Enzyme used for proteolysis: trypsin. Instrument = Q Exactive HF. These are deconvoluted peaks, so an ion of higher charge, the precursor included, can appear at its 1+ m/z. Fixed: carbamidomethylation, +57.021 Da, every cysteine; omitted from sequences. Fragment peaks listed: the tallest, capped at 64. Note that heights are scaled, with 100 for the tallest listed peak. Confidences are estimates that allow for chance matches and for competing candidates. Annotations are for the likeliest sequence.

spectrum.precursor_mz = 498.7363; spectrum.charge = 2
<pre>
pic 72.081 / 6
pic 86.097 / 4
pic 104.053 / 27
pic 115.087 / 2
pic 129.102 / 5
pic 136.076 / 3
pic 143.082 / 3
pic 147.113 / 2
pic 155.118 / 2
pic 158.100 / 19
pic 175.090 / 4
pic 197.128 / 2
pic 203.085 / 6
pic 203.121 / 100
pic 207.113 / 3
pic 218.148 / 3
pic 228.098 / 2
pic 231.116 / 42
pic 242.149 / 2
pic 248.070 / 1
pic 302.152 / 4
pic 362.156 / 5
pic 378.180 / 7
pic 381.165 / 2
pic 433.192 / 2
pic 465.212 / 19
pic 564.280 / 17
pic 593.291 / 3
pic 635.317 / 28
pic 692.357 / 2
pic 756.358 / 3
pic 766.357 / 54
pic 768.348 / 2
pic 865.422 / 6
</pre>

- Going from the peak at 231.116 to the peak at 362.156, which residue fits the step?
  It works out to 131.040, which fits methionine (M) (residue mass 131.040).

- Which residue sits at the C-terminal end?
  Lysine, written K.

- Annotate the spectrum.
  147.113 is y1, 218.148 is y2, 378.180 is y3, 465.212 is y4, 564.280 is y5, 635.317 is y6, 766.357 is y7, 865.422 is y8, 231.116 is b2, 362.156 is b3, 433.192 is b4, 129.102 is y1-H2O, 203.121 is a2, 175.090 is internal MA-CO, 203.085 is internal MA, 248.070 is internal SC, 302.152 is internal VMA, 72.081 is imm(V), 104.053 is imm(M)

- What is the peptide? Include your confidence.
  MVMAVSCAK
Assignment confidence: confident

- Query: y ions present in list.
  y1, y2, y3, y4, y5, y6, y7 and y8.